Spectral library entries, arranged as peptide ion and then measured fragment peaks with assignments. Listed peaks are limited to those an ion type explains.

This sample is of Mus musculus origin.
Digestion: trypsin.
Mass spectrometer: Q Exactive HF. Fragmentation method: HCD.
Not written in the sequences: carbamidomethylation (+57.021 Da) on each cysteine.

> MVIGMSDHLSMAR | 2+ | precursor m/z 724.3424
175.118 Th / 69 y1
203.120 Th / 100 a2
231.115 Th / 53 b2
552.745 Th / 14 y10 2+
714.363 Th / 18 y6
829.386 Th / 9 y7
916.441 Th / 13 y8
1104.483 Th / 29 y10
1217.566 Th / 27 y11
Assignment confidence: 99%

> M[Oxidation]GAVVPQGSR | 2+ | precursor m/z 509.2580
141.065 Th / 9 b2-CH4SO
175.118 Th / 34 y1
205.063 Th / 65 b2
212.102 Th / 24 b3-CH4SO
248.106 Th / 7 a3
276.099 Th / 50 b3
283.138 Th / 5 int(PQG)
319.170 Th / 5 y3
347.174 Th / 7 a4
375.169 Th / 11 b4
544.282 Th / 100 y5
643.349 Th / 37 y6
742.416 Th / 44 y7
813.453 Th / 7 y8
870.468 Th / 7 y9
Assignment confidence: 99%

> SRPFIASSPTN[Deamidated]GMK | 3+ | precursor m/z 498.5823
120.080 Th / 57 immonium F
129.102 Th / 100 y1-H2O
130.086 Th / 57 y1-NH3
147.112 Th / 89 y1
227.112 Th / 16 b2-NH3
244.138 Th / 12 b2
272.159 Th / 29 int(IAS)
324.653 Th / 19 y6 2+
335.172 Th / 31 y3
450.202 Th / 30 y4
460.261 Th / 18 a4
488.260 Th / 55 b4
551.247 Th / 22 y5
573.348 Th / 34 a5
601.344 Th / 40 b5
630.284 Th / 11 y6-H2O
644.381 Th / 12 a6
648.291 Th / 35 y6
672.377 Th / 23 b6
741.396 Th / 15 b7-H2O
Assignment confidence: 99%

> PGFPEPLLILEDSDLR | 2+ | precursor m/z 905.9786
120.080 Th / 64 immonium F
127.086 Th / 13 a2
155.081 Th / 100 b2
158.092 Th / 5 y1-NH3
175.118 Th / 28 y1
183.148 Th / 15 int(PL-CO)
199.107 Th / 22 int(PE-CO)
211.143 Th / 23 int(PL)
227.101 Th / 58 int(PE)
243.133 Th / 4 int(LE)
245.128 Th / 5 int(FP)
274.153 Th / 10 a3
284.136 Th / 5 b3-H2O
288.202 Th / 75 y2
302.148 Th / 46 b3
324.154 Th / 17 int(PEP)
324.227 Th / 25 int(PLL)
371.204 Th / 4 a4
374.169 Th / 4 int(FPE)
399.200 Th / 12 b4
437.239 Th / 6 int(PEPL)
437.309 Th / 4 int(PLLI)
490.260 Th / 18 y4
500.247 Th / 13 a5
510.234 Th / 5 b5-H2O
528.240 Th / 24 b5
550.321 Th / 5 int(PEPLL)
605.285 Th / 6 y5
642.362 Th / 6 y11 2+
734.329 Th / 14 y6
738.377 Th / 4 b7
960.494 Th / 37 y8
1073.583 Th / 28 y9
1186.664 Th / 11 y10
1283.714 Th / 91 y11
1412.758 Th / 5 y12
1509.803 Th / 68 y13
Assignment confidence: 99%